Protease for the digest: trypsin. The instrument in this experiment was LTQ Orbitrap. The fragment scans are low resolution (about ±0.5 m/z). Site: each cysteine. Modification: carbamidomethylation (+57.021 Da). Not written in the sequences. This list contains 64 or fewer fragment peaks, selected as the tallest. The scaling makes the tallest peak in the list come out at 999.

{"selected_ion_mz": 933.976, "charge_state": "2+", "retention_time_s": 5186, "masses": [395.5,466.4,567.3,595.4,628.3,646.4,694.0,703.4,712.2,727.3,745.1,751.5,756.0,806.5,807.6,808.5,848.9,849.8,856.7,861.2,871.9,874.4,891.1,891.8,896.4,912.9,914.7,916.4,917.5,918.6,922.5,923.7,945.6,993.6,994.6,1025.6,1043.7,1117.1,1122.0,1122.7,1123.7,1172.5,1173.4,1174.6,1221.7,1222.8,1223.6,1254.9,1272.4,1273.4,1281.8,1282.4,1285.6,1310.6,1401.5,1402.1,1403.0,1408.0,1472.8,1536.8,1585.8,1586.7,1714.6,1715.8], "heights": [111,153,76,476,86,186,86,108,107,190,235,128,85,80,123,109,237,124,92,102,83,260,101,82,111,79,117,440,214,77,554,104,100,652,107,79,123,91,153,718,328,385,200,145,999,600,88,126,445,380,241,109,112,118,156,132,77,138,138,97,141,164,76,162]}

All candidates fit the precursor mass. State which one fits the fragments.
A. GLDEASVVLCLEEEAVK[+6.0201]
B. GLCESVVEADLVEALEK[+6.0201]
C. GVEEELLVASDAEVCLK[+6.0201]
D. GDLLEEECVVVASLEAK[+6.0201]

B fits best.

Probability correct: 99%
Peaks accounted for: 395.5: y3 | 466.4: y4 | 595.4: y5 | 628.3: b6-18 | 646.4: b6 | 727.3: b7-18 | 807.6: y7 | 848.9: y15^2 | 874.4: b8 | 922.5: y8 | 945.6: b9 | 993.6: y9 | 994.6: y9 13C | 1122.7: y10 | 1123.7: y10 13C | 1221.7: y11 | 1222.8: y11 13C | 1272.4: b12 | 1273.4: b12 13C | 1408.0: y13 | 1472.8: b14 | 1536.8: y14 | 1585.8: b15 | 1586.7: b15 13C | 1714.6: b16